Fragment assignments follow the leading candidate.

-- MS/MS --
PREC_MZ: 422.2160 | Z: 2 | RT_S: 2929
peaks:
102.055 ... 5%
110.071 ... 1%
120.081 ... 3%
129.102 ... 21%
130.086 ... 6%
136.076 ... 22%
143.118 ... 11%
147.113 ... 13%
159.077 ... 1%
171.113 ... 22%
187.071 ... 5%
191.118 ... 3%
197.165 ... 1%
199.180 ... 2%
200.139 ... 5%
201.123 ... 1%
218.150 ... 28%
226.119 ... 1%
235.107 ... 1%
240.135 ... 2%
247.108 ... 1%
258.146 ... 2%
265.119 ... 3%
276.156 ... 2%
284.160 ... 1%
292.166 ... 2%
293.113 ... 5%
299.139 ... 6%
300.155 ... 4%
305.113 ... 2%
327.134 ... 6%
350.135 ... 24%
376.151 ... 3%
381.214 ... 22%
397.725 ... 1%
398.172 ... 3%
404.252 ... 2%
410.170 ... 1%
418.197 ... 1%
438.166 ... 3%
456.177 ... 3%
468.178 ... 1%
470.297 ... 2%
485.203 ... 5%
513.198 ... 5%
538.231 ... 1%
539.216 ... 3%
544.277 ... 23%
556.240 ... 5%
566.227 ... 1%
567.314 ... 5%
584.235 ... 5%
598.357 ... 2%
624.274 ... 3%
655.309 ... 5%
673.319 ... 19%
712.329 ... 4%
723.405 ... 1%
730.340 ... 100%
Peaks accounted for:
mz,ion
147.113,y1 +K
218.150,y2 +A
381.214,y3 +Y
544.277,y4 +Y
673.319,y5 +E
730.340,y6 +G
171.113,b2 +LG
300.155,b3 +E
129.102,y1-H2O
130.086,y1-NH3
200.139,y2-H2O
201.123,y2-NH3
655.309,y5-H2O
712.329,y6-H2O
143.118,a2
159.077,internal GE-CO
187.071,internal GE
235.107,internal YA
265.119,internal EY-CO
293.113,internal EY
299.139,internal YY-CO
327.134,internal YY
350.135,internal GEY
398.172,internal YYA
438.166,internal EYY-H2O
456.177,internal EYY
513.198,internal GEYY
102.055,imm. E
136.076,imm. Y
Putative peptide: LGEYYAK
ID confidence: very high
Error: +0.0 ppm | Bonds covered: 6 of 6 | Neutral mass: 842.417 Da | Residues the ladder does not order: none
Probably mixed in: KLIDAGVYKEK, 3+, precursor 421.91. Ions: y2 276.156, y3 404.252, b4 470.297, y4 567.314, b6 598.357, y6 723.405

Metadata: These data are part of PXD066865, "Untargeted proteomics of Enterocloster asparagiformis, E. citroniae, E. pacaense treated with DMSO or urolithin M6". Peptides were generated by digestion with trypsin. These spectra were measured on Orbitrap Fusion.